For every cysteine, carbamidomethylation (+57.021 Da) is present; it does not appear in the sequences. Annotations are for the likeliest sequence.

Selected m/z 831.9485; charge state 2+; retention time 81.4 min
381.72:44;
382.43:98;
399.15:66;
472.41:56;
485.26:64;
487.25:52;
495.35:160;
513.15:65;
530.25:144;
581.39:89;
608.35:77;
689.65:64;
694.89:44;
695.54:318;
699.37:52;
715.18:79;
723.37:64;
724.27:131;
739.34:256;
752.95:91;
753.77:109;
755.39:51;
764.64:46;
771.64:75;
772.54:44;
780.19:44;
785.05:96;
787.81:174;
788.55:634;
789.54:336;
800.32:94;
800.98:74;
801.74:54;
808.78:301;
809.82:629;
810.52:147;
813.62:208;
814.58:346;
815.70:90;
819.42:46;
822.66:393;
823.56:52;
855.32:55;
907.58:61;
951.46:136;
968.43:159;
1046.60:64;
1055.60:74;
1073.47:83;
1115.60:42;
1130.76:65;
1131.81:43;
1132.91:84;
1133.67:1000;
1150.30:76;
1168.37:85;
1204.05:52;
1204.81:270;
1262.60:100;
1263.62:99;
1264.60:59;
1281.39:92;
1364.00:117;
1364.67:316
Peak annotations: 382.43 -> y3; 495.35 -> y4; 513.15 -> b5-NH3; 530.25 -> b5; 608.35 -> y5; 695.54 -> y6; 739.34 -> b7-NH3 or y13 2+; 808.78 -> y7; 822.66 -> precursor-H2O 2+; 855.32 -> b8; 907.58 -> y8; 951.46 -> b9-NH3; 968.43 -> b9; 1055.60 -> b10; 1115.60 -> y10-H2O; 1133.67 -> y10; 1204.81 -> y11; 1364.67 -> y12
Peptide candidates:
- NALCAPEVISLINSR(+6) (confident, 99%)
Modifications: a heavy SILAC label on R15; Calculated monoisotopic mass: 1661.8866 Da; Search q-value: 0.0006; Protein match: FAS-associated factor 2 (Faf2, Q3TDN2); Organism: Mus musculus; Order not shown by the fragments: N1-L3, P6-E7, N13-R15

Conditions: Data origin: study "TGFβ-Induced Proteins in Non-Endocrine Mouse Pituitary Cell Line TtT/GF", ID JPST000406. The sample was sourced from Mus musculus. Digest: trypsin. The measurements were made on LTQ Orbitrap. The fragment scans are low resolution (about ±0.5 m/z).